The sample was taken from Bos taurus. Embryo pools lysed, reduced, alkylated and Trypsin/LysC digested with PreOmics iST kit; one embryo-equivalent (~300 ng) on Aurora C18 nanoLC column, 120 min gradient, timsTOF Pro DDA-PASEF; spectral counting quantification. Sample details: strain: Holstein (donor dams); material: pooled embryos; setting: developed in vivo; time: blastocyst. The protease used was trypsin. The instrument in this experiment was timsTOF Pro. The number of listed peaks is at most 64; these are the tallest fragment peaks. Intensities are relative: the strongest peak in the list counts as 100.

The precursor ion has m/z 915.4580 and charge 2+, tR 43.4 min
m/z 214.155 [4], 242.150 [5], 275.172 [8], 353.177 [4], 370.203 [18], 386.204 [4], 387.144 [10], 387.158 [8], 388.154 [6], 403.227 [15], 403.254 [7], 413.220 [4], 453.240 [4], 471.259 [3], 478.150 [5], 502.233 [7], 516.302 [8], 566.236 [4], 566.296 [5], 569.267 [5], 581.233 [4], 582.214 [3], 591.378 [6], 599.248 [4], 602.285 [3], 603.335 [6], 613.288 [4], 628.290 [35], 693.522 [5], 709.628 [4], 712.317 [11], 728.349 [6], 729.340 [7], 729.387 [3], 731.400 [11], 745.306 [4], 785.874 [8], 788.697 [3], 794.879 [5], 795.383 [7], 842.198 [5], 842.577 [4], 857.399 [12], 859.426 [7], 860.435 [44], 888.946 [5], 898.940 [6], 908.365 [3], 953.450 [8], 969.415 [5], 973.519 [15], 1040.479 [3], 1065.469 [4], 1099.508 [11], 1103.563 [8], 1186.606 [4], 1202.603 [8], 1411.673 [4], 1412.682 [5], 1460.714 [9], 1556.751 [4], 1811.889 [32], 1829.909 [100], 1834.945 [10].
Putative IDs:
1) LQQEETQLEQSIQAGK | 0.99
Formula: C76H128N22O30
Calculated mass: 1828.9167 Da
Share of listed intensity explained: 60%
Protein: Epidermal growth factor receptor substrate 15-like 1 (EPS15L1, A0A3Q1MMI6)
Taxon: Bos taurus
Observed mass: 1828.901 Da
Assignments:
275.172,y3
403.227,y4
516.302,y5
603.335,y6
731.400,y7
860.435,y8
973.519,y9
1460.714,y13
794.879,y14++
242.150,b2
370.203,b3
628.290,b5
729.340,b6
857.399,b7
1099.508,b9
386.204,y4-NH3
785.874,y14-H2O++
353.177,b3-NH3
712.317,b6-NH3
953.450,b8-NH3
214.155,a2
1829.909,p
795.383,y14++ iso1